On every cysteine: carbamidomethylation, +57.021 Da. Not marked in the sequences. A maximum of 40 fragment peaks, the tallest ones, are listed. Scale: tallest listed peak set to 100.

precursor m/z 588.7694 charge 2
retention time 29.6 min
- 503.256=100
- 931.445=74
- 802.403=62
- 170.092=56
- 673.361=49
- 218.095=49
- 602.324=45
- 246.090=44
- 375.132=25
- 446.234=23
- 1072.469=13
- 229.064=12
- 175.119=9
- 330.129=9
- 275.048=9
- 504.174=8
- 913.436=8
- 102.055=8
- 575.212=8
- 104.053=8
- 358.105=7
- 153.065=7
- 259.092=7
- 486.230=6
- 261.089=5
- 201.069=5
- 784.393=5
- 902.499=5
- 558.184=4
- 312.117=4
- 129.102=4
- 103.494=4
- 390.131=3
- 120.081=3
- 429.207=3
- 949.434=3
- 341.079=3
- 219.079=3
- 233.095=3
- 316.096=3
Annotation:
  175.119 y1
  446.234 y4
  503.256 y5
  602.324 y6
  673.361 y7
  802.403 y8
  931.445 y9
  246.090 b2
  375.132 b3
  504.174 b4
  575.212 b5
  429.207 y4-NH3
  486.230 y5-NH3
  784.393 y8-H2O
  913.436 y9-H2O
  229.064 b2-NH3
  358.105 b3-NH3
  558.184 b5-NH3
  218.095 a2
  233.095 internal ME-CO
  259.092 internal EE
  261.089 internal ME
  312.117 internal EEA-H2O
  330.129 internal EEA
  390.131 internal MEE
  102.055 E immonium
  104.053 M immonium
Assignment: NMEEAVGPSSR (0.99)
Theoretical neutral mass: 1175.5241 Da
Error: +0.1 ppm
Explained intensity: 83%
Bonds covered: 7 of 10
Neutral mass: 1175.524 Da
Stretches of unproven order: N1-M2, P8-S10

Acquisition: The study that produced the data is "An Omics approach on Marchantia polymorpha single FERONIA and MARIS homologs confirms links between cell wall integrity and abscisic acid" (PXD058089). Material from Marchantia polymorpha was analysed. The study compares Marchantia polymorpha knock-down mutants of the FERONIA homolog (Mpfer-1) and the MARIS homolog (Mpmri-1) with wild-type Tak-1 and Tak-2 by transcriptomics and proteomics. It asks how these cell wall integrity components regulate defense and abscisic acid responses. Sample details: run type: fraction series; material: thallus with rhizoids; pooled conditions: Tak-1, Tak-2, Mpfer-1, Mpmri-1; extract: strong cation exchange fractionation; fraction: SCX fraction 5. Enzyme: trypsin. MS/MS on Q Exactive Plus, fragmentation by HCD.